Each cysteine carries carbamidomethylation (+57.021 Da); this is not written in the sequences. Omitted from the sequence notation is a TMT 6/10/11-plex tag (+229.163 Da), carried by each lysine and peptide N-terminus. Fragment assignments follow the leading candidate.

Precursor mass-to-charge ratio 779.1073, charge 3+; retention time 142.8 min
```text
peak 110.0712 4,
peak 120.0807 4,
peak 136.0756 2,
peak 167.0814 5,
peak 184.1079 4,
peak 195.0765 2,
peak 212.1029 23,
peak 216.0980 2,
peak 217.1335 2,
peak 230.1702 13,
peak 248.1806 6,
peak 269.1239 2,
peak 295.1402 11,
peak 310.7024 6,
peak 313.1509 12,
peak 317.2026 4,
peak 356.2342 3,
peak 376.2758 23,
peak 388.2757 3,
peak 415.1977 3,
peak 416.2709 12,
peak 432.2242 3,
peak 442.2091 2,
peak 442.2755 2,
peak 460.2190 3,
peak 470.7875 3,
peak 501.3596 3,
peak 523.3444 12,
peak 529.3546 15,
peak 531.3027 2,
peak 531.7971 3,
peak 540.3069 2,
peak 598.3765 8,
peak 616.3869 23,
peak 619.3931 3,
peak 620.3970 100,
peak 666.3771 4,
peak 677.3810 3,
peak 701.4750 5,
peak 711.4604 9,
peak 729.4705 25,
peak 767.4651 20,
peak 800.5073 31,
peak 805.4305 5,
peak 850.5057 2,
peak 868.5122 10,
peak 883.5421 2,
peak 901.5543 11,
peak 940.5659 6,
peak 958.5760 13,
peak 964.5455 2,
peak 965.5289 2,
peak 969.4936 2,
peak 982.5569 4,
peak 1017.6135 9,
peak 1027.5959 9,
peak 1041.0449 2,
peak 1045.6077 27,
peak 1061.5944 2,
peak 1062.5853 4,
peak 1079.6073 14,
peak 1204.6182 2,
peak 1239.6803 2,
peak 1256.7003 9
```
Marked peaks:
120.08  Imm-F
184.11  internal PN-28
212.10  internal PN
216.10  internal NT
230.17  whole tag
295.14  internal PNT-18
310.70  y3^2+
313.15  internal PNT
317.20  b1
376.28  y1
388.28  a2
416.27  b2
460.22  internal PNTF
501.36  a3
523.34  y2
529.35  b3
531.30  y7-18^2+
531.80  y7-17^2+
540.31  y7^2+
598.38  b4-18
616.39  b4
620.40  y3
701.48  a5
711.46  b5-18
729.47  b5
767.47  y4
800.51  b6
850.51  y5-18
868.51  y5
883.54  b7-18
901.55  b7
940.57  b8-18
958.58  b8
964.55  y6-18
965.53  y6-17
982.56  y6
1017.61  a9
1027.60  b9-18
1045.61  b9
1061.59  y7-18
1062.59  y7-17
1079.61  y7
1239.68  b11-17
1256.70  b11
Best candidate: SVISLATGSPNPNTFPFK
Confidence: very strong, 99%
Modified residues: only the fixed ones
Molecular formula: C102[13C]8H173N23[15N]2O30
Precursor error: +0.5 ppm
Intensity explained: 90%
Backbone bonds with an ion: 16 of 17
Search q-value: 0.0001
Species: Felis catus
Precursor neutral mass: 2334.300 Da
Order not shown by the fragments: P10-N11

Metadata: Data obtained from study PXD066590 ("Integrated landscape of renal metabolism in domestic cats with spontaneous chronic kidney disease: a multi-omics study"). This one is from Felis catus. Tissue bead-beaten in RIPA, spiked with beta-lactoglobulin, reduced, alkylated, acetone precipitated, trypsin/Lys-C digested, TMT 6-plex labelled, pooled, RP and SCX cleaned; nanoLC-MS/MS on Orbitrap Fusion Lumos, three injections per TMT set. The protease used was trypsin. What were the spectra measured on? Orbitrap Fusion Lumos.